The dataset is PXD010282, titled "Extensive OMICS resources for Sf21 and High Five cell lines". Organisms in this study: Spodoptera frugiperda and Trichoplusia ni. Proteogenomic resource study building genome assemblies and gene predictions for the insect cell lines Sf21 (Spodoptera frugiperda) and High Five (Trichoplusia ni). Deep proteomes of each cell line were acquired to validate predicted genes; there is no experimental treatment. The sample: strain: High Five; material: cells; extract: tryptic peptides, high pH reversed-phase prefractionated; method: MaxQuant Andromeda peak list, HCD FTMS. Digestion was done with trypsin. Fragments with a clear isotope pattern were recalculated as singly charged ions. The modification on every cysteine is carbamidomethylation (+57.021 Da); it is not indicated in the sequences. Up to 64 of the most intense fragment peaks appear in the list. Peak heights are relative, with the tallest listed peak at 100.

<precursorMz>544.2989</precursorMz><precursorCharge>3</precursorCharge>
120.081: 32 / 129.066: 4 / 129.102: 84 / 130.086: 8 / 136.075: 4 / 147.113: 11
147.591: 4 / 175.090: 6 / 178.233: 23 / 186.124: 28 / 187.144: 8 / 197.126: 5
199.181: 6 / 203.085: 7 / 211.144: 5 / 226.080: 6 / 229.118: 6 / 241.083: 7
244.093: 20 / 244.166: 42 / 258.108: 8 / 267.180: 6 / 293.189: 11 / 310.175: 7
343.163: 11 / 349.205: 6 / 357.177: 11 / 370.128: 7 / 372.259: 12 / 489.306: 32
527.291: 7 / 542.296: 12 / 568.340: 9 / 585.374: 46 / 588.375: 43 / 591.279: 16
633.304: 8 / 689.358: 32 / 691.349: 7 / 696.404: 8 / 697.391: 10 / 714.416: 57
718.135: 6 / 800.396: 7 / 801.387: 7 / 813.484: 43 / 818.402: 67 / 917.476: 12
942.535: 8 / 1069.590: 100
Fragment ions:
- 147.113: y1
- 244.166: y2
- 372.259: y3
- 585.374: y5
- 293.189: y5 2+
- 714.416: y6
- 813.484: y7
- 942.535: y8
- 186.124: b2
- 542.296: b5
- 689.358: b6
- 818.402: b7
- 917.476: b8
- 129.102: y1-H2O
- 130.086: y1-NH3
- 568.340: y5-NH3
- 696.404: y6-H2O
- 697.391: y6-NH3
- 267.180: b3-H2O
- 800.396: b7-H2O
- 801.387: b7-NH3
- 226.080: internal-EN-H2O
- 229.118: internal-EV
- 244.093: internal-EN
- 258.108: internal-QE
- 343.163: internal-VEN
- 357.177: internal-VQE
- 120.081: immonium F
Peptide matches: {"GKVQEFEVENVKPK": "99%"}
Molecular formula: C73H119N19O23
Bonds covered: 9 of 13
Protein: MKI67 FHA domain-interacting nucleolar phosphoprotein (LOC113500530, A0A7E5WAD3)
Residues: 245-258
Protein's organism: Trichoplusia ni
Order not fixed by the main ion series: G1-K2, V3-E5, N10-V11